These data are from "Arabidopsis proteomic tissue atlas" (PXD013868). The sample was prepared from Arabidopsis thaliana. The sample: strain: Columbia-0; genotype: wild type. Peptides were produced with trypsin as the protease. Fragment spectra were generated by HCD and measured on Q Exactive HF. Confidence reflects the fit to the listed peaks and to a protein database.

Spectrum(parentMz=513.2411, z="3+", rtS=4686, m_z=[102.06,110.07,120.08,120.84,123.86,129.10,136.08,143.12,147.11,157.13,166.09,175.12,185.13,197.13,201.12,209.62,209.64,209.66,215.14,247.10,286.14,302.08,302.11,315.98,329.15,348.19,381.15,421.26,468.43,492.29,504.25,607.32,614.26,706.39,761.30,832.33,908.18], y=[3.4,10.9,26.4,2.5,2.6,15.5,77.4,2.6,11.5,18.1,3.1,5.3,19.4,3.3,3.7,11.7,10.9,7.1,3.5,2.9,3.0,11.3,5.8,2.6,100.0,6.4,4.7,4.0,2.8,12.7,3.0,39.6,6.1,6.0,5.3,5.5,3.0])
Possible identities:
1. EHFAEM(+15.99)AVDAVFR: secure
Mods: oxidation on M6
Formula: C68H100N18O21S
Mass error: -1.1 ppm
Share of listed intensity explained: 29%
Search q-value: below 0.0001
Precursor neutral mass: 1536.701 Da
Peak labels:
ion	m/z
a1	102.06
imm. H	110.07
imm. F	120.08
y1	175.12
internal AVD	286.14
b6^2	381.15
y3	421.26
y4	492.29
y5	607.32
b5	614.26
y6	706.39
b6	761.30
b7	832.33